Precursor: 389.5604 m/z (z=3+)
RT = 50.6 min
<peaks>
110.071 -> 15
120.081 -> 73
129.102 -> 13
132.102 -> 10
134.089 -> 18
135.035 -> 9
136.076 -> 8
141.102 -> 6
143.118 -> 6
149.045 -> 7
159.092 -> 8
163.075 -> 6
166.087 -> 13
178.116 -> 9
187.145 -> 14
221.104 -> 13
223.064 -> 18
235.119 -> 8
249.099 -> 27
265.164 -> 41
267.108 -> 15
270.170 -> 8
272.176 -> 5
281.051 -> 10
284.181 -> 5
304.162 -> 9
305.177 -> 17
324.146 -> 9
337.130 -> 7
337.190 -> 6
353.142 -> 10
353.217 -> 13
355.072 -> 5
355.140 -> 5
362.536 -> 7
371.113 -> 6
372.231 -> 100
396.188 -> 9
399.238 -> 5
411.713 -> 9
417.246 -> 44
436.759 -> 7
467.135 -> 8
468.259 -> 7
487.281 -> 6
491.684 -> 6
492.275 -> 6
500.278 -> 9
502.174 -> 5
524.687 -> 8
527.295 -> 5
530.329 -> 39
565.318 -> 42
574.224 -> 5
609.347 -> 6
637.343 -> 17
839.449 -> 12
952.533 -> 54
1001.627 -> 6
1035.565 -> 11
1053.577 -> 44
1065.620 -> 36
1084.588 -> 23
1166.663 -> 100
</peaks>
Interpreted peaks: H immonium (110.07); y1 (132.10); a2 (187.15); y3-H2O (399.24); y3 (417.25); y7-NH3 2+ (468.26); b4 (500.28); y4 (530.33); a5 (609.35); b5 (637.34); y7 (952.53); b8 (1035.57); y8 (1065.62); precursor (1166.66)
Peptide call: TLREHLERL, probability 0.99
Calculated monoisotopic mass: 1165.6568 Da
Explained intensity: 34%
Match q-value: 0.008
From protein: Zinc finger CCHC domain-containing protein 2 (ZCCHC2, Q9C0B9)
Residues: 279-287
Observed mass: 1165.659 Da

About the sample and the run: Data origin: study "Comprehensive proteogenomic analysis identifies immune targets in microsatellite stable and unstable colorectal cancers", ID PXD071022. The sample under study is from Homo sapiens. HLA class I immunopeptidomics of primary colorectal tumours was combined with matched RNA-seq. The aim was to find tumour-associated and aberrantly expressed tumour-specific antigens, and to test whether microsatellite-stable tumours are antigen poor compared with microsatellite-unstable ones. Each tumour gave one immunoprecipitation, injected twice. The sample: material: primary tumor tissue (colon); clinical group: colorectal adenocarcinoma; extract: HLA class I peptides (W6/32 immunoprecipitation). A protease was not used on the sample before the peptides were measured. Run on Orbitrap Ascend.